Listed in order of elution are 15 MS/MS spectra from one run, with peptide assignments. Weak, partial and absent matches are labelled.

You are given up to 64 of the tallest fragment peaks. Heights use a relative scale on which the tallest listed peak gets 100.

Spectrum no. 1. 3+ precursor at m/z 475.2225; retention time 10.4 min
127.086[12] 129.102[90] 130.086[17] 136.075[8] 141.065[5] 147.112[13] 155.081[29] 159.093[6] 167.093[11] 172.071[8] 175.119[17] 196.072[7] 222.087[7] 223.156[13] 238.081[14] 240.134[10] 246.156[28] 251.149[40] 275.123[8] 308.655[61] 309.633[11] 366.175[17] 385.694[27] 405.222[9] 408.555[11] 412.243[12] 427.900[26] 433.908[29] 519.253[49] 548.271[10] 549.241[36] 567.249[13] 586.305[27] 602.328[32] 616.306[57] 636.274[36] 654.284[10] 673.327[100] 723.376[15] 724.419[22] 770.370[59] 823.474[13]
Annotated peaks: 175.119 y1 +R | 246.156 y2 +A | 519.253 y5 +GSE | 616.306 y6 +P | 308.655 y6++ | 673.327 y7 +G | 770.370 y8 +P | 385.694 y8++ | 251.149 b2 +HL | 366.175 b3 +D | 567.249 b5 +NS | 654.284 b6 +S | 549.241 b5-H2O | 275.123 b5-H2O++ | 636.274 b6-H2O | 223.156 a2 | 127.086 int. PG-CO | 155.081 int. PG
Candidates, best first:
1. HLDNSSPGPGSEAR (prob. 0.99)

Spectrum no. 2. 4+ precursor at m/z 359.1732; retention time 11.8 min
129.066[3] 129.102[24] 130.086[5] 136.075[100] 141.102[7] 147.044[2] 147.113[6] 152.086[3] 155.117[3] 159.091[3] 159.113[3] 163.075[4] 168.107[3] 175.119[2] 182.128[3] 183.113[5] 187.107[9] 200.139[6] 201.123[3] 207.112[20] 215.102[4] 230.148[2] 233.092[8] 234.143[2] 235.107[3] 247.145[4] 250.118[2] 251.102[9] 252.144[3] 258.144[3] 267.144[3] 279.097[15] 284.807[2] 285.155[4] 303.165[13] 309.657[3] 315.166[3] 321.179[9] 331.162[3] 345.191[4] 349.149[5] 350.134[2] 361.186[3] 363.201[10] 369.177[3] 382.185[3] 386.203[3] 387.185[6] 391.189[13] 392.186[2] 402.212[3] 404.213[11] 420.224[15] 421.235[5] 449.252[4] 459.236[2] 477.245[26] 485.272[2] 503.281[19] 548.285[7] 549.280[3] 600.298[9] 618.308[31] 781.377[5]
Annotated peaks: -
Candidates, best first: unidentified

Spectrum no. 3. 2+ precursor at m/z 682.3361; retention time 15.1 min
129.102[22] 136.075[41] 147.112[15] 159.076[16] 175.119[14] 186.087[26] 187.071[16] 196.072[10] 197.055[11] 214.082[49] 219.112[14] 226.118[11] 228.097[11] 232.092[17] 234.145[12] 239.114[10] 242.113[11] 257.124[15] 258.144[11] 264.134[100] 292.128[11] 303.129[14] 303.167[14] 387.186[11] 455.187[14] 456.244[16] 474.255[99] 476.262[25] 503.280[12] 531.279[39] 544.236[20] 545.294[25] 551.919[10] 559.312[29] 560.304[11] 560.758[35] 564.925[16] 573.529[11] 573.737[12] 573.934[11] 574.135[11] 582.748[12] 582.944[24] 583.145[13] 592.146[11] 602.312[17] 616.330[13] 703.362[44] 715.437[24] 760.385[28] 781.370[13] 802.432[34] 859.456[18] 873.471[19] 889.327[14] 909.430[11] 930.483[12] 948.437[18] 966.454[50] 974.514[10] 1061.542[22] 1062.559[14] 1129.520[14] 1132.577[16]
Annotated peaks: 147.112 y1 +K | 474.255 y4 +PTE | 545.294 y5 +A | 616.330 y6 +A | 703.362 y7 +S | 802.432 y8 +V | 873.471 y9 +A | 974.514 y10 +T | 1061.542 y11 +S | 531.279 y11++ | 1132.577 y12 +A | 232.092 b2 +[Carbamidomethyl]-SS | 303.129 b3 +A | 129.102 y1-H2O | 258.144 y2-H2O | 456.244 y4-H2O | 214.082 b2-H2O | 544.236 b6-H2O
Candidates, best first:
1. [Carbamidomethyl]-SSASTAVSAAPTEK (prob. 0.70)

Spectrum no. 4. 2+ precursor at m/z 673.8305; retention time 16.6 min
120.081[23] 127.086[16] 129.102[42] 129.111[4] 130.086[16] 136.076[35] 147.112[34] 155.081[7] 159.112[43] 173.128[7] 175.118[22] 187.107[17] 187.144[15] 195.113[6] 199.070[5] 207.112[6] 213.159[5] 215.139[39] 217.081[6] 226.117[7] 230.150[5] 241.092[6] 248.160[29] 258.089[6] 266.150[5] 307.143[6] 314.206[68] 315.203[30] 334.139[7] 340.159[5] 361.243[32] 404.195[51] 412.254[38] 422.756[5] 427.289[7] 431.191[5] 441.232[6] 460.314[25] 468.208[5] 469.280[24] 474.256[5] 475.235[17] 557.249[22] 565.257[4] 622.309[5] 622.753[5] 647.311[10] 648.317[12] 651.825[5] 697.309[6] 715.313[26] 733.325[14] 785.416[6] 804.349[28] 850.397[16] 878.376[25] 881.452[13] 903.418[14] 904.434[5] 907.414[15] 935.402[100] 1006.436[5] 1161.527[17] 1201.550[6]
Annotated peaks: 147.112 y1 +K | 315.203 y3 +PA | 412.254 y4 +P | 469.280 y5 +G | 557.249 b4 | 715.313 b6 +GT | 878.376 b7 +Y | 935.402 b8 +G | 468.208 b8++ | 565.257 b10++ +PP | 129.102 y1-H2O | 130.086 y1-NH3 | 697.309 b6-H2O | 266.150 int. PPA | 136.076 imm(Y)
Candidates, best first:
1. [Carbamidomethyl]-RPMDGTYGPPAK (prob. 0.30)
2. RPM[Carbamidomethyl]DGTYGPPAK (prob. 0.20)
3. RPMD[Carbamidomethyl]GTYGPPAK (prob. 0.10)
The doubt is over which residue is modified.

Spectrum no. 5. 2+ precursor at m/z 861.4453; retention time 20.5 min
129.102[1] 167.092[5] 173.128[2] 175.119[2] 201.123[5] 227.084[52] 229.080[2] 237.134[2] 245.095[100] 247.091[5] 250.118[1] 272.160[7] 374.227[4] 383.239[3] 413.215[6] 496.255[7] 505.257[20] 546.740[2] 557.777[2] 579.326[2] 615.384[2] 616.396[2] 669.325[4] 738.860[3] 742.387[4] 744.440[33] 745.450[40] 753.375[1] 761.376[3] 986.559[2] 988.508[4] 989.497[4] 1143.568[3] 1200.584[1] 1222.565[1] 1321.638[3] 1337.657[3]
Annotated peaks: 383.239 y3 +HVK | 1143.568 y11 | 1337.657 y12 +H[Carbamidomethyl] | 669.325 y12++ | 761.376 y14++ +AI | 201.123 b2 +TV | 272.160 b3 +A | 579.326 b5 +IH[Carbamidomethyl] | 738.860 b14++ | 129.102 y1-H2O | 413.215 y8-NH3++ | 1222.565 b12-H2O | 1321.638 b13-H2O | 173.128 a2
Candidates, best first:
1. TVAIH[Carbamidomethyl]SDVDASSVHVK (prob. 0.40)

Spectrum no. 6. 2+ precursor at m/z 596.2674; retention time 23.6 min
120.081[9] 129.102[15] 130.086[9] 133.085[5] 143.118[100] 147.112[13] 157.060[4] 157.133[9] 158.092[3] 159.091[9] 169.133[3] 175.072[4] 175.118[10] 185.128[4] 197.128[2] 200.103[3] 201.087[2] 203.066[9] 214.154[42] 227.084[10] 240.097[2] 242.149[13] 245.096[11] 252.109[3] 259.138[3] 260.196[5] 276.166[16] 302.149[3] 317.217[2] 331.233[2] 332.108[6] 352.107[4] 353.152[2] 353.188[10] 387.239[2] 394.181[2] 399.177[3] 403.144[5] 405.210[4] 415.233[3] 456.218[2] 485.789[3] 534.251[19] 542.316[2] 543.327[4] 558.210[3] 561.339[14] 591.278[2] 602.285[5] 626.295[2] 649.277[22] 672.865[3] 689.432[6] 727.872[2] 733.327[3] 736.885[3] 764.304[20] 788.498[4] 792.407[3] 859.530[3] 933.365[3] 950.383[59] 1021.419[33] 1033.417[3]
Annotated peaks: -
Candidates, best first: no reliable match

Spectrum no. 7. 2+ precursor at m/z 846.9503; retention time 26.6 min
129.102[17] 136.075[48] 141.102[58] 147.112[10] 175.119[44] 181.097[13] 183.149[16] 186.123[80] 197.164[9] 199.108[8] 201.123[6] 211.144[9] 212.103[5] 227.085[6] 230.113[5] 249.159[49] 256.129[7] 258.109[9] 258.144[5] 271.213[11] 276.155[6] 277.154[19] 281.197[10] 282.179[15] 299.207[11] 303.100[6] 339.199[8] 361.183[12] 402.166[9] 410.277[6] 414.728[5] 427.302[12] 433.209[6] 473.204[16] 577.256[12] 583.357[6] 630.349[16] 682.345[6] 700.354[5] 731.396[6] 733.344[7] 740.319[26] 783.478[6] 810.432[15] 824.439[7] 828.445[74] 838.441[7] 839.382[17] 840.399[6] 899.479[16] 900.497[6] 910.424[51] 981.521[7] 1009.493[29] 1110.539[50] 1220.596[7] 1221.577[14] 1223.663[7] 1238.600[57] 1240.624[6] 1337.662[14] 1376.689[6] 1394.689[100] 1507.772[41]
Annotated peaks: 175.119 y1 +R | 361.183 y3 +AD | 577.256 y5 +SE | 740.319 y6 +Y | 839.382 y7 +V | 910.424 y8 +A | 1009.493 y9 +V | 1110.539 y10 +T | 1238.600 y11 +Q | 1337.662 y12 +V | 1394.689 y13 +G | 1507.772 y14 +L | 186.123 b1 +[Carbamidomethyl]-K | 299.207 b2 +L | 583.357 b5 +GVQ | 783.478 b7 +TV | 1220.596 y11-H2O | 1221.577 y11-NH3 | 1376.689 y13-H2O | 281.197 b2-H2O | 282.179 b2-NH3 | 339.199 b3-NH3 | 271.213 a2 | 838.441 prec-NH3++ | 201.123 int. TV | 212.103 int. QT-H2O | 230.113 int. QT | 136.075 imm(Y)
Candidates, best first:
1. [Carbamidomethyl]-KLGVQTVAVYSEADR (prob. 0.85)

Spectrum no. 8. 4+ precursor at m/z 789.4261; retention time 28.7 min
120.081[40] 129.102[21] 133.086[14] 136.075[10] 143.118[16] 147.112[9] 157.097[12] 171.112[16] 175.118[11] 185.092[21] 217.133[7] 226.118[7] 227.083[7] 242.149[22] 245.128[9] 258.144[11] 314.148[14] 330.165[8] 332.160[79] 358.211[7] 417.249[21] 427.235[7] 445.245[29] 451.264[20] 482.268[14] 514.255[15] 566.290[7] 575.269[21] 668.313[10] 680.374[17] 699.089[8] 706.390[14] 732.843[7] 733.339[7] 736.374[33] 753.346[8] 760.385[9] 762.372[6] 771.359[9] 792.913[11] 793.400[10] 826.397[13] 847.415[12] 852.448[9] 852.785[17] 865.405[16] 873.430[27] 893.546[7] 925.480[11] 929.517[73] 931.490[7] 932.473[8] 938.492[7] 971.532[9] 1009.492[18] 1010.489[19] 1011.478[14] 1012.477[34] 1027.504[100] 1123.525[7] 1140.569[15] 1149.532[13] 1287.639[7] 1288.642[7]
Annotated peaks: 147.112 y1 +K | 482.268 y4 +PHT | 680.374 y6 +PT | 792.913 y14++ | 925.480 y17++ +PPA | 852.448 y24+++ | 171.112 b2 +GL | 242.149 b3 +A | 129.102 y1-H2O | 143.118 a2 | 852.785 y24+++ isotope
Candidates, best first:
1. GLAVSGLPPQKPSAPPAPELNNSLHPTPHTK at M+2 (prob. 0.85)

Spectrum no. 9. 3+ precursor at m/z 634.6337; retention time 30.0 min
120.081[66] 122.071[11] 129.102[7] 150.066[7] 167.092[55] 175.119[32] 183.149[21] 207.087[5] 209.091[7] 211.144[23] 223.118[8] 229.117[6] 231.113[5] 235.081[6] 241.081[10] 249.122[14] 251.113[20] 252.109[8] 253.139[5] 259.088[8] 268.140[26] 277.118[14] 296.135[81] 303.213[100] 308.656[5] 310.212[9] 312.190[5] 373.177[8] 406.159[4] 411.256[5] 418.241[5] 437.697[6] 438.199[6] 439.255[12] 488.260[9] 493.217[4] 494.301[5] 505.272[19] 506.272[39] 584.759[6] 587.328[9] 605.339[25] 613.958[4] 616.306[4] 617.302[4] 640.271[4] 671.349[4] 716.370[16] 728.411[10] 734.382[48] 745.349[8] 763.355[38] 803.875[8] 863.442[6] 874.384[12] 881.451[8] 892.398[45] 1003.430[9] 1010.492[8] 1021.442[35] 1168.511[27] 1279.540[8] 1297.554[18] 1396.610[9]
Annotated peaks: 175.119 y1 +R | 303.213 y2 +K | 418.241 y3 +D | 505.272 y4 +S | 253.139 y4++ | 763.355 y6 +EE | 892.398 y7 +E | 1021.442 y8 +E | 1168.511 y9 +F | 584.759 y9++ | 1297.554 y10 +E | 1396.610 y11 +V | 803.875 y13++ +PL | 296.135 b2 +H[Carbamidomethyl]T | 506.272 b4 +PL | 605.339 b5 +V | 734.382 b6 +E | 881.451 b7 +F | 1010.492 b8 +E | 616.306 y5-H2O | 308.656 y5-H2O++ | 745.349 y6-H2O | 373.177 y6-H2O++ | 874.384 y7-H2O | 437.697 y7-H2O++ | 1003.430 y8-H2O | 1279.540 y10-H2O | 640.271 y10-H2O++ | 488.260 b4-H2O | 587.328 b5-H2O | 716.370 b6-H2O | 863.442 b7-H2O | 167.092 a1 | 268.140 a2 | 183.149 int. PL-CO | 211.144 int. PL | 229.117 int. VE | 249.122 int. EF-CO | 277.118 int. EF | 310.212 int. PLV | 312.190 int. TPL | 406.159 int. EFE | 411.256 int. TPLV | 439.255 int. PLVE | 120.081 imm(F) | 438.199 y7-H2O++ isotope
Candidates, best first:
1. H[Carbamidomethyl]TPLVEFEEEESDKR (prob. 0.35)
2. [Carbamidomethyl]-HTPLVEFEEEESDKR (prob. 0.35)
The doubt is over which residue is modified.

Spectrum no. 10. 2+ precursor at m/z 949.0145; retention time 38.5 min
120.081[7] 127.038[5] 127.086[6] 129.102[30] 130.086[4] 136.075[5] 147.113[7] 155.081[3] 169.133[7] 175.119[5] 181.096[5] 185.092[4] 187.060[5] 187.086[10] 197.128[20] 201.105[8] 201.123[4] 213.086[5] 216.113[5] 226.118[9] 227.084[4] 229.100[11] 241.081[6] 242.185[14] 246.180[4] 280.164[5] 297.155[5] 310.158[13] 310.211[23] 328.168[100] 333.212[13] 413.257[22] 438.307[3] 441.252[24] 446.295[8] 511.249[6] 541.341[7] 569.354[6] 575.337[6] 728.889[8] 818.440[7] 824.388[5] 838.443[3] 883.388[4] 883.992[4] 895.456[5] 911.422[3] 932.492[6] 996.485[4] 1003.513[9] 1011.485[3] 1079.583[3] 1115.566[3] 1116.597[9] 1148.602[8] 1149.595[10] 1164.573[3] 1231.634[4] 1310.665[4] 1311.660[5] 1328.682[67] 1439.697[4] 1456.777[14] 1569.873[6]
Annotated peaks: 147.113 y1 +K | 246.180 y2 +V | 333.212 y3 +S | 446.295 y4 +L | 818.440 y6 +WE[Carbamidomethyl] | 932.492 y7 +N | 1003.513 y8 +A | 1116.597 y9 +I | 1231.634 y10 +D | 1328.682 y11 +P | 1456.777 y12 +K | 728.889 y12++ | 1569.873 y13 +I | 229.100 b2 +MP | 328.168 b3 +V | 441.252 b4 +I | 569.354 b5 +K | 1079.583 b10 | 129.102 y1-H2O | 130.086 y1-NH3 | 1310.665 y11-H2O | 1311.660 y11-NH3 | 310.158 b3-H2O | 201.105 a2 | 413.257 a4 | 169.133 int. PV-CO | 185.092 int. PD-CO | 197.128 int. PV | 201.123 int. LS | 213.086 int. PD | 242.185 int. IK | 310.211 int. PVI | 438.307 int. PVIK | 511.249 int. PDIAN
Candidates, best first:
1. MPVIKPDIANWE[Carbamidomethyl]LSVK (prob. 0.55)

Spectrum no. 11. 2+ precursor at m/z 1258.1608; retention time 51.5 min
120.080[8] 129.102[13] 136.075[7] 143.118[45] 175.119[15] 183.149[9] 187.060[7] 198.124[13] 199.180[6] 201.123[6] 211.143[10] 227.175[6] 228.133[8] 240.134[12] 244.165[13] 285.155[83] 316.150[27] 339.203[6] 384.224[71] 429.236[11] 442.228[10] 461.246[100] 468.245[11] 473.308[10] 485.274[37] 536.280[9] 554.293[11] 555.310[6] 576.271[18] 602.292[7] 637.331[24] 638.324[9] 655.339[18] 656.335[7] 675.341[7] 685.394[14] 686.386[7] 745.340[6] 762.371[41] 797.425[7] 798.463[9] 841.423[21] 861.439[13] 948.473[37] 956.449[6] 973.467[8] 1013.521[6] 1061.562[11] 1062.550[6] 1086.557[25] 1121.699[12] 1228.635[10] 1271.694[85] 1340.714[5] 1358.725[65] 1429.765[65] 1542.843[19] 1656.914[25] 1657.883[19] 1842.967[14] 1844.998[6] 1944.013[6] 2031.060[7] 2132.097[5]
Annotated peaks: 175.119 y1 +R | 461.246 y4 +GTQ | 576.271 y5 +D | 675.341 y6 +V | 762.371 y7 +S | 861.439 y8 +V | 948.473 y9 +S | 1061.562 y10 +L | 1271.694 y12 +PL | 1358.725 y13 +S | 1429.765 y14 +A | 1542.843 y15 +L | 1842.967 y17 +WN | 1944.013 y18 +T | 2031.060 y19 +S | 2132.097 y20 +T | 285.155 b2 +[Carbamidomethyl]-LN | 384.224 b3 +V | 485.274 b4 +T | 973.467 b8 | 1086.557 b9 +L | 745.340 y7-NH3 | 1340.714 y13-H2O | 468.245 b4-NH3 | 554.293 b5-H2O | 655.339 b6-H2O | 841.423 b7-H2O | 956.449 b8-NH3 | 143.118 a1 | 183.149 int. PL-CO | 199.180 int. LL-CO | 201.123 int. VT | 211.143 int. PL | 227.175 int. LL | 228.133 int. NL
Candidates, best first:
1. [Carbamidomethyl]-LNVTSTWNLASPLLSVSVDGTQR (prob. 0.70)

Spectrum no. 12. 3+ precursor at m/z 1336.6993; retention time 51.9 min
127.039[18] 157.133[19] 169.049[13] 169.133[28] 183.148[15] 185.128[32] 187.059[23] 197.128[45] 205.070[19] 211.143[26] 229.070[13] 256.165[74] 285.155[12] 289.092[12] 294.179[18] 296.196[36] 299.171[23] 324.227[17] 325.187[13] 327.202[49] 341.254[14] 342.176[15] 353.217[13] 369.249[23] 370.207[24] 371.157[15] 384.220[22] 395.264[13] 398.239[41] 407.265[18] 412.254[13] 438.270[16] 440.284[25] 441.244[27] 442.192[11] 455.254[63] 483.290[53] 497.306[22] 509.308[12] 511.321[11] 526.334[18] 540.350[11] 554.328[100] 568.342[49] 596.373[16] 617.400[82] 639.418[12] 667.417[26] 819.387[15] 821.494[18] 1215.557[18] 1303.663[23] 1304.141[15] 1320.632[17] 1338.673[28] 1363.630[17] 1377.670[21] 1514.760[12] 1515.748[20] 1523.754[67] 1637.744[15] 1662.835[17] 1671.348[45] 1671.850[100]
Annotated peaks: 294.179 y2 +FK | 407.265 y3 +I | 617.400 y5 +PI | 821.494 y7 +GF | 1338.673 y23++ | 1523.754 y27++ | 1671.348 y30++ +PVV | 185.128 b2 +AI | 256.165 b3 +A | 369.249 b4 +I | 440.284 b5 +A | 511.321 b6 +A | 568.342 b7 +G | 667.417 b8 +V | 1514.760 y27-H2O++ | 1662.835 y30-NH3++ | 157.133 a2 | 341.254 a4 | 540.350 a7 | 639.418 a8 | 296.196 int. VPV | 299.171 int. AAGV | 324.227 int. PII | 325.187 int. AGVP | 327.202 int. AIAA | 353.217 int. GVPV | 371.157 int. PGTD | 395.264 int. VPVV | 442.192 int. PGTDA | 1671.850 y30++ isotope
Candidates, best first:
1. AIAIAAGVPVVPGTDAPITSLHEAH[Carbamidomethyl]EFSNTYGFPIIFK (prob. 0.15)
2. AIAIAAGVPVVPGTDAPITSLH[Carbamidomethyl]EAHEFSNTYGFPIIFK (prob. 0.15)
The doubt is over which residue is modified.

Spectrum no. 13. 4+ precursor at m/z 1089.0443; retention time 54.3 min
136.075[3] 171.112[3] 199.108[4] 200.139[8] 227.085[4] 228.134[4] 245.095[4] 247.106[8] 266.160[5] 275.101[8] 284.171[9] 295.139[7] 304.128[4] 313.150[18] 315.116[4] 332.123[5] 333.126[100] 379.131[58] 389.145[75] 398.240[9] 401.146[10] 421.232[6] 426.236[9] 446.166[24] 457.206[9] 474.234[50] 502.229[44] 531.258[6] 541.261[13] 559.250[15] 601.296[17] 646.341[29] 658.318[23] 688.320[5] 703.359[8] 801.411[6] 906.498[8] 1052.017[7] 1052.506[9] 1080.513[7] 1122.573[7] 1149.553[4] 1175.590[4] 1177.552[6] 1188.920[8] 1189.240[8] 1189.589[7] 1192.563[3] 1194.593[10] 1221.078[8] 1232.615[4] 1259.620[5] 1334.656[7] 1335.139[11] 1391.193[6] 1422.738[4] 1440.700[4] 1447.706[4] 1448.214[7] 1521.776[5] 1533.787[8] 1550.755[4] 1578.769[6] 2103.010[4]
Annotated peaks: 284.171 y2 +HK | 421.232 y3 +H | 646.341 y5 +PQ | 906.498 y7 +FI | 1122.573 y9 +TD | 1259.620 y10 +H | 2103.010 y18 | 1052.017 y18++ | 1192.563 y21++ +SGH | 1550.755 y27++ | 1189.240 y31+++ | 266.160 y2-H2O | 275.101 b2-NH3 | 389.145 b3-NH3 | 502.229 b4-NH3 | 601.296 b5-NH3 | 658.318 b6-NH3 | 136.075 imm(Y)
Candidates, best first:
1. QYNIVGLHTNIDFLLN[Deamidated]LSGHPEFEAGNVHTDFIPQHHK (prob. 0.40)
2. QYNIVGLHTNIDFLLNLSGHPEFEAGNVHTDFIPQHHK at M+1 (prob. 0.25)
3. QYNIVGLHTNIDFLLNLSGHPEFEAGN[Deamidated]VHTDFIPQHHK (prob. 0.05)
4. Q[Deamidated]YNIVGLHTNIDFLLNLSGHPEFEAGNVHTDFIPQHHK (prob. 0.05)

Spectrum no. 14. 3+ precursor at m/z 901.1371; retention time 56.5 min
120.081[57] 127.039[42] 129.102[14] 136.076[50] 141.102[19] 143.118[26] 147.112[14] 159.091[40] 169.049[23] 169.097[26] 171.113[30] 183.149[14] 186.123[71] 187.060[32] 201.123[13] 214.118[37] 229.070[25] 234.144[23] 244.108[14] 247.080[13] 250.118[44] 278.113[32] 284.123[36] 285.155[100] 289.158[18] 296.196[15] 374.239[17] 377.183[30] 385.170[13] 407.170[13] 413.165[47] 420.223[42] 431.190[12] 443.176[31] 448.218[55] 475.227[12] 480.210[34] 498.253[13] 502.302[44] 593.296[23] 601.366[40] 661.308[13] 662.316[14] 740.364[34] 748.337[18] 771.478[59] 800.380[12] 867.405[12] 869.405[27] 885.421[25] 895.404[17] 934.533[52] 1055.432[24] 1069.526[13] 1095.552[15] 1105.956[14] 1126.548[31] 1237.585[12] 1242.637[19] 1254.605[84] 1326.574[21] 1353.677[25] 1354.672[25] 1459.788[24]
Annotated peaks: 147.112 y1 +K | 374.239 y3 +NL | 502.302 y5 +GA | 601.366 y6 +V | 771.478 y8 +GI | 934.533 y9 +Y | 1459.788 y14 | 201.123 b2 +VT | 885.421 b8 | 1095.552 b10 +PL | 1242.637 b11 +F | 129.102 y1-H2O | 296.196 b3-H2O | 867.405 b8-H2O | 284.123 int. PAD | 413.165 int. PADE | 431.190 int. FPAD | 443.176 int. EPSE | 120.081 imm(F) | 136.076 imm(Y)
Candidates, best first:
1. VTIEPSEEPLFPADELYGIVGANLK (prob. 0.90)

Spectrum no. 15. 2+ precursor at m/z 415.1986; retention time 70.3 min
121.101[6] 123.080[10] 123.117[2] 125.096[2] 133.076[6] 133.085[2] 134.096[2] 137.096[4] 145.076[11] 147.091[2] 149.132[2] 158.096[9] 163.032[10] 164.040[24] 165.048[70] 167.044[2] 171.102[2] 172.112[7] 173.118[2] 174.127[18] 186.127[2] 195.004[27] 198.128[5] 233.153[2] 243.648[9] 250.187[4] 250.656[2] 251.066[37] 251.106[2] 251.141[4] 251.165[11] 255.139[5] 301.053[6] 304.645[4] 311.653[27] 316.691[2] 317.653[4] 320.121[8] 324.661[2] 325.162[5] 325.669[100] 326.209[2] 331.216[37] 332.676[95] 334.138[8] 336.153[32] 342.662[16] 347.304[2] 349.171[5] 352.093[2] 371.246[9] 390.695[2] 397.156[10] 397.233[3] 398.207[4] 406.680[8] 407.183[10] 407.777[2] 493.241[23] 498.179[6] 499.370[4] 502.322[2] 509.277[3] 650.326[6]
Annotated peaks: -
Candidates, best first: no confident match

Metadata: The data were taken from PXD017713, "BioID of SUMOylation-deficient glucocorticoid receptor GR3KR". Species sampled: Homo sapiens. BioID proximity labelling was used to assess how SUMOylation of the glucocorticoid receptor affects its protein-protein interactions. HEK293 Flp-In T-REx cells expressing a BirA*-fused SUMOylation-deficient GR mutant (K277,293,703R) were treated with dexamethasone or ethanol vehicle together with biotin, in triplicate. Sample conditions: strain: Flp-In 293 T-REx; material: cells; genotype: BirA*-GR3KR SUMOylation-deficient glucocorticoid receptor (K277,293,703R), tetracycline-inducible; treatment: dexamethasone; time: 6 h; extract: Strep-Tactin biotin pull-down. Proteins were proteolysed with trypsin. The instrument in this experiment was LTQ Orbitrap Elite; ions were fragmented by HCD.